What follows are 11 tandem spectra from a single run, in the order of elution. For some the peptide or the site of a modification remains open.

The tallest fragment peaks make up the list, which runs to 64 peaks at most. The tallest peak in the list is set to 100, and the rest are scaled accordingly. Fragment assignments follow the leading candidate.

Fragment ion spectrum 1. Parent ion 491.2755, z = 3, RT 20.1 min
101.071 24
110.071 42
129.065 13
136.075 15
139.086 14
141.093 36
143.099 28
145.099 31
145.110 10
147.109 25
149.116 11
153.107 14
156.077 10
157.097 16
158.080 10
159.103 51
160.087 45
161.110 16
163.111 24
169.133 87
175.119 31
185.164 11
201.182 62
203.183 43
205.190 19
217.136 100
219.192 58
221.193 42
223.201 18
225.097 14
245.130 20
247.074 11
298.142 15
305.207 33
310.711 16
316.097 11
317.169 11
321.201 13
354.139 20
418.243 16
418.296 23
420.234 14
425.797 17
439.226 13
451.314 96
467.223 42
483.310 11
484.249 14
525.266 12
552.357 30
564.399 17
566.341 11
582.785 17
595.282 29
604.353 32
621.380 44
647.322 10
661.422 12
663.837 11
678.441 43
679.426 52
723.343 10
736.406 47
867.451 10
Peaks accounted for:
451.314,y1
564.399,y2
678.441,y3
225.097,b2
354.139,b3
467.223,b4
595.282,b5
298.142,b5^2
723.343,b6
439.226,a4
736.406,precursor^2
101.071,imm. Q
110.071,imm. H
Candidates:
  HSEIQQANLK[iTRAQ8plex] 99%
Modified residues: an iTRAQ 8-plex tag on K10; Matched intensity: 24%; Bonds covered: 8 of 9

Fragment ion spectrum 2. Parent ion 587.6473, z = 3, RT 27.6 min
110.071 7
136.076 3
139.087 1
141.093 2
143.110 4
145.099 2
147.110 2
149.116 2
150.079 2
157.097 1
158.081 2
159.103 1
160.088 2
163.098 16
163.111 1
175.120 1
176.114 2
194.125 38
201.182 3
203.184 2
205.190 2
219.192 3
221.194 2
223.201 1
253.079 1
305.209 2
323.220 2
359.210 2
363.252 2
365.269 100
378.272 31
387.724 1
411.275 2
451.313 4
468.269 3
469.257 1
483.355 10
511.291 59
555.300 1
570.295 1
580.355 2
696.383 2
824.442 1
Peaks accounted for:
451.313,y1
580.355,y2
359.210,y3^2
387.724,y4^2
469.257,y5^2
468.269,b1
696.383,b3
824.442,b4
110.071,imm. H
136.076,imm. Y
305.209,tag ion
Candidates:
  [iTRAQ8plex]-YLN[Deamidated]QYGHEK[iTRAQ8plex] 85%
Modified residues: an iTRAQ 8-plex tag on the N-terminus, deamidation on N3 and an iTRAQ 8-plex tag on K9; Matched intensity: 9%; Bonds covered: 7 of 8; From protein: Sulfatase N-terminal domain-containing protein (C7M84_002983, A0A3R7MJF1); Protein positions: 144-152

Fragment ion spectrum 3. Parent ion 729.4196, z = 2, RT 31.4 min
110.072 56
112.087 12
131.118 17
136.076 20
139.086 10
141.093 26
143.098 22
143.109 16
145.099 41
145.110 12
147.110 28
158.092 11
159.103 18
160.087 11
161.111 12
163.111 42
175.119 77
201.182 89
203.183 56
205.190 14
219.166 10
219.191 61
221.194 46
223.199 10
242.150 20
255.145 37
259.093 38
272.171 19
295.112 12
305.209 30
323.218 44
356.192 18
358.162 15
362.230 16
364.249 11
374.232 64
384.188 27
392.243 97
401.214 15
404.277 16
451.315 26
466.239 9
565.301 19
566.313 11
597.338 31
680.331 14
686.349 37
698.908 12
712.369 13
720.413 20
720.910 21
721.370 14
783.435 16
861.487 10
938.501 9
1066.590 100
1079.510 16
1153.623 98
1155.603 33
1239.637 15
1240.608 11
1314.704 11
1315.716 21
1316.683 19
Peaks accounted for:
175.119,y1
401.214,y3
597.338,y5
783.435,y7
1066.590,y10
392.243,b1
158.092,y1-17
384.188,y3-17
364.249,a1
720.413,precursor-18^2
720.910,precursor-17^2
112.087,imm. R-17
Candidates:
  [iTRAQ8plex]-SPSVSVPVPER 99%
Modified residues: an iTRAQ 8-plex tag on the N-terminus; Matched intensity: 25%; Bonds covered: 5 of 10

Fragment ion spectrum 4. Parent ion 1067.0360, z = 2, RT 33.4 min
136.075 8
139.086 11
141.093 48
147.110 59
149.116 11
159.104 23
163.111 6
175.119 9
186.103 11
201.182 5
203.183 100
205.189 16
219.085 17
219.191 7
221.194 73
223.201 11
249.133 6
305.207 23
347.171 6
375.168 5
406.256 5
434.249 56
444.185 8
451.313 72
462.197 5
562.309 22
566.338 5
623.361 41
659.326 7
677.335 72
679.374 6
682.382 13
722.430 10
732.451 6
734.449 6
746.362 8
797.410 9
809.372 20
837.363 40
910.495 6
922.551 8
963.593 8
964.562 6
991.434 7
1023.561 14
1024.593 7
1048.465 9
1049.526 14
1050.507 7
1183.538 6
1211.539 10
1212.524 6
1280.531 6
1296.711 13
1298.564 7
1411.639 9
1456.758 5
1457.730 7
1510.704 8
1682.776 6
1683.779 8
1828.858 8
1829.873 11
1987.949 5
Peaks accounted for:
451.313,y1
566.338,y2
623.361,y3
722.430,y4
922.551,y6
1296.711,y10
1456.758,y11
434.249,b1
562.309,b2
677.335,b3
837.363,b4
991.434,b6
1048.465,b7
1211.539,b8
1298.564,b9
1411.639,b10
1510.704,b11
1682.776,b13
659.326,b3-18
1280.531,b9-18
406.256,a1
809.372,a4
462.197,internal PGGYS
136.075,imm. Y
1683.779,b13 13C
Candidates:
  [iTRAQ8plex]-EQDC[Carbamidomethyl]PGGYSLVGDK[iTRAQ8plex] 99%
Modified residues: an iTRAQ 8-plex tag on the N-terminus, carbamidomethylation on C4 and an iTRAQ 8-plex tag on K14; Matched intensity: 43%; Bonds covered: 12 of 13

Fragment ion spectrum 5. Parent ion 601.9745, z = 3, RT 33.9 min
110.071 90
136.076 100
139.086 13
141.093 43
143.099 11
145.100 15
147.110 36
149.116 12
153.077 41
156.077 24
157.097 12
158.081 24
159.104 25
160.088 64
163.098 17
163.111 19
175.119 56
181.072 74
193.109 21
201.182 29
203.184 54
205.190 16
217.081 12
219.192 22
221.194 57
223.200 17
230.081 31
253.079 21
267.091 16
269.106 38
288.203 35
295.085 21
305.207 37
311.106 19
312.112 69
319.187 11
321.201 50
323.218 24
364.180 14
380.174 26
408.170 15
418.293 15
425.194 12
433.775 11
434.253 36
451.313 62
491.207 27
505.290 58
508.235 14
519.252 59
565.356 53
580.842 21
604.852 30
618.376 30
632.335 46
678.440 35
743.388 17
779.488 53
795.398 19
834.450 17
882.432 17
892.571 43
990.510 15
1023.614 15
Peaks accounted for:
175.119,y1
519.252,y4
632.335,y5
795.398,y6
882.432,y7
434.253,b1
505.290,b2
618.376,b3
834.450,b5
990.510,b7-18
136.076,imm. Y
Candidates:
  [iTRAQ8plex]-EALTDSSYISQER selected as M+1 99%
Modified residues: an iTRAQ 8-plex tag on the N-terminus; Matched intensity: 22%; Bonds covered: 9 of 12

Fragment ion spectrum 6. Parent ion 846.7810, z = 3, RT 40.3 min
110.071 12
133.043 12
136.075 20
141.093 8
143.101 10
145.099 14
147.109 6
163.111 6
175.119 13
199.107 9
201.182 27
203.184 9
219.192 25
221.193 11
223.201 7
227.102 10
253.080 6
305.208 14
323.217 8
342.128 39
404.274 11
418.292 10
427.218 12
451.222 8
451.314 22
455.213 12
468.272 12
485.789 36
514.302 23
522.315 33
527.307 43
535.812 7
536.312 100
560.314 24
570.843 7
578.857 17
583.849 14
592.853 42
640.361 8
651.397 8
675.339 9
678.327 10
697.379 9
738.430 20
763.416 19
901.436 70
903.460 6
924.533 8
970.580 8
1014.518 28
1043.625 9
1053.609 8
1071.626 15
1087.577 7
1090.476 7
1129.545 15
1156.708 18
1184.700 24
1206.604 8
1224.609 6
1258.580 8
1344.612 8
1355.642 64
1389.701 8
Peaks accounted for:
451.314,y1
651.397,y3
738.430,y4
924.533,y6
1087.577,y7
468.272,b1
640.361,b3
697.379,b4
1224.609,b9
1206.604,b9-18
136.075,imm. Y
Candidates:
  [iTRAQ8plex]-YTAGPLDN[Deamidated]SVQYSVSAEK[iTRAQ8plex] 60%
  [iTRAQ8plex]-YTAGPLDNSVQYSVSAEK[iTRAQ8plex] selected as M+1 20%
The extra dalton could be deamidation or an isotope peak.

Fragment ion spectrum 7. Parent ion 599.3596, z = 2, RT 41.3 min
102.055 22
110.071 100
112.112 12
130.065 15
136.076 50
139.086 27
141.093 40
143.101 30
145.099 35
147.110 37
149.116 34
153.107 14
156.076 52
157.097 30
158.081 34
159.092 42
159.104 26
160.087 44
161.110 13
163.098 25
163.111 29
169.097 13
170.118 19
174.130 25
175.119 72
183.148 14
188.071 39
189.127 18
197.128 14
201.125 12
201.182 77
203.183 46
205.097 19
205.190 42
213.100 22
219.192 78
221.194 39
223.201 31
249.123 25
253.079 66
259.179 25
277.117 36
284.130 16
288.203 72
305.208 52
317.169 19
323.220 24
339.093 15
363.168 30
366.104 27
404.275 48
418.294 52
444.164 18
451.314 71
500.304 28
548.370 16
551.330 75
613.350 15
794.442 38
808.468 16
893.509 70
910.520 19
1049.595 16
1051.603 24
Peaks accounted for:
175.119,y1
288.203,y2
794.442,y6
910.520,b5
102.055,imm. E
136.076,imm. Y
Candidates:
  [iTRAQ8plex]-VYTIELR 30%

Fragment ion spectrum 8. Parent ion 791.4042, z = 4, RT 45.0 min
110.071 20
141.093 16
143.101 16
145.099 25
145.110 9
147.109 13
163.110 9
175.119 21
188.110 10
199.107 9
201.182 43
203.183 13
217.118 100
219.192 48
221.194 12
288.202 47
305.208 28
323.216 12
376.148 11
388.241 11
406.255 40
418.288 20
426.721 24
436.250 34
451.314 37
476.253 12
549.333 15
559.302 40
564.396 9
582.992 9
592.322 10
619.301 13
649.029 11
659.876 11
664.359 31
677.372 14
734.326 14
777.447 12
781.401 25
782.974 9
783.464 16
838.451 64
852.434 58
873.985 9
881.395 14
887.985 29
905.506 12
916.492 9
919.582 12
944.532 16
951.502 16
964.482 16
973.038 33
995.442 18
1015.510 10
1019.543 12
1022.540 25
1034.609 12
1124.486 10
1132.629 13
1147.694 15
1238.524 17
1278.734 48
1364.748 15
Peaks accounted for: no ion series assigned
Candidates: unassigned

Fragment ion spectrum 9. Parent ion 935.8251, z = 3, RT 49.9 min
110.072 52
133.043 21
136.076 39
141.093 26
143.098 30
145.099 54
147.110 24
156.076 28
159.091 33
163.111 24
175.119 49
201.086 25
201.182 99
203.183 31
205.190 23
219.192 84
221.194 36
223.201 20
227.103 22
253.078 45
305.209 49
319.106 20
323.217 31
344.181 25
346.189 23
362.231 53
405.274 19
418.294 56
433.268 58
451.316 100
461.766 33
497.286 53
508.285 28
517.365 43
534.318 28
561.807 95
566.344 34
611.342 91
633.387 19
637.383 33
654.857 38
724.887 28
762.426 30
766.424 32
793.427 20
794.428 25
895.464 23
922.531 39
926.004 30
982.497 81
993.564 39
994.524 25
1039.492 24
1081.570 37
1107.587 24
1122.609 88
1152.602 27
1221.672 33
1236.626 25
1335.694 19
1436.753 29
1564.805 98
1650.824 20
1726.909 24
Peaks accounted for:
451.316,y1
566.344,y2
637.383,y3
766.424,y4
895.464,y5
982.497,y6
1081.570,y7
1152.602,y8
418.294,b1
517.365,b2
922.531,b7
993.564,b8
1122.609,b9
1221.672,b10
319.106,internal SC[Carbamidomethyl]A
133.043,imm. C(cam)
136.076,imm. Y
Candidates:
  [iTRAQ8plex]-IVYGGGAAEVSC[Carbamidomethyl]ALAVSEEADK[iTRAQ8plex] selected as M+1 99%
Modified residues: an iTRAQ 8-plex tag on the N-terminus, carbamidomethylation on C12 and an iTRAQ 8-plex tag on K22; Matched intensity: 30%; Bonds covered: 14 of 21; From protein: T-complex protein 1 subunit epsilon (C7M84_020923, A0A3R7P4W6); Protein positions: 418-439

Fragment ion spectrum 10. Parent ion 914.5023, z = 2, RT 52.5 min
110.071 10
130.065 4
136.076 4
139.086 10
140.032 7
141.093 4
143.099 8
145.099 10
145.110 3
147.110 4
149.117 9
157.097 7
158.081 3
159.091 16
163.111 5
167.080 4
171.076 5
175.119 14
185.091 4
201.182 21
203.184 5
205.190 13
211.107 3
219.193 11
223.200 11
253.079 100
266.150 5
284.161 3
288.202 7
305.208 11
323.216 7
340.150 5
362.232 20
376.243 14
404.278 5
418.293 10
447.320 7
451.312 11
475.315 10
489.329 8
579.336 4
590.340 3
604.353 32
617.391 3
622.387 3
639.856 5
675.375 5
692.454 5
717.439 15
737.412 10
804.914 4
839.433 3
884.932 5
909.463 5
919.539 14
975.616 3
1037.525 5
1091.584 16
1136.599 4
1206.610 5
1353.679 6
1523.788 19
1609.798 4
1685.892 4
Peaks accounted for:
175.119,y1
919.539,y8
1091.584,y10
1206.610,y11
1353.679,y12
362.232,b1
475.315,b2
622.387,b3
737.412,b4
909.463,b6
1037.525,b7
1136.599,b8
675.375,y6-17
447.320,a2
Candidates:
  [iTRAQ8plex]-GLFDGDQVIFTGVR 99%
Modified residues: an iTRAQ 8-plex tag on the N-terminus; Matched intensity: 21%; Bonds covered: 8 of 13; From protein: E1 ubiquitin-activating enzyme (C7M84_001539, A0A3R7QI84); Protein positions: 191-204

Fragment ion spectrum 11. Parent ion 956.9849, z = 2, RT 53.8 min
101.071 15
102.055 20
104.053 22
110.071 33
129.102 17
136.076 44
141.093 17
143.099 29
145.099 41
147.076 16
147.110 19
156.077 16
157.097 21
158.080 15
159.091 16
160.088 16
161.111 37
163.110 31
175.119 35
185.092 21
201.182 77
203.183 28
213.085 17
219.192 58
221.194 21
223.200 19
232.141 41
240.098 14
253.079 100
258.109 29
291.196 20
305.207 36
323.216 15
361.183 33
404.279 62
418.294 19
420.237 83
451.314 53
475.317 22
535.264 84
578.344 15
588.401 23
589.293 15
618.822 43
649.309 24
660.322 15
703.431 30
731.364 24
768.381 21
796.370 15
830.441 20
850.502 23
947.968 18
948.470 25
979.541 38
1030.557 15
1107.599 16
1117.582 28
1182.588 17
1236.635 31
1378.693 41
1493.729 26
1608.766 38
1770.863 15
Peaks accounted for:
175.119,y1
232.141,y2
361.183,y3
589.293,y5
660.322,y6
731.364,y7
830.441,y8
1030.557,y10
1117.582,y11
1378.693,y13
1493.729,y14
420.237,b1
535.264,b2
649.309,b3
796.370,b4
1182.588,b8
768.381,a4
947.968,precursor-18^2
948.470,precursor-17^2
102.055,imm. E
Candidates:
  [iTRAQ8plex]-DDNFSSIVAAVEEGR 99%
Modified residues: an iTRAQ 8-plex tag on the N-terminus; Matched intensity: 32%; Bonds covered: 12 of 14

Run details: Sample source (organism): Penaeus vannamei. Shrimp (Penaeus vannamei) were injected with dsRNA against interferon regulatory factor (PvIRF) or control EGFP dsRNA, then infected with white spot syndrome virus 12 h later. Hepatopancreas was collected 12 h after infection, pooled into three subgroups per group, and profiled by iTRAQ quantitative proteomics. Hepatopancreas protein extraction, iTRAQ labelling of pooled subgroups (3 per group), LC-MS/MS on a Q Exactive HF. Conditions of this sample: material: hepatopancreas; treatment: white spot syndrome virus infection; time: 12 h post infection. For digestion, trypsin was used. Acquired on Q Exactive HF.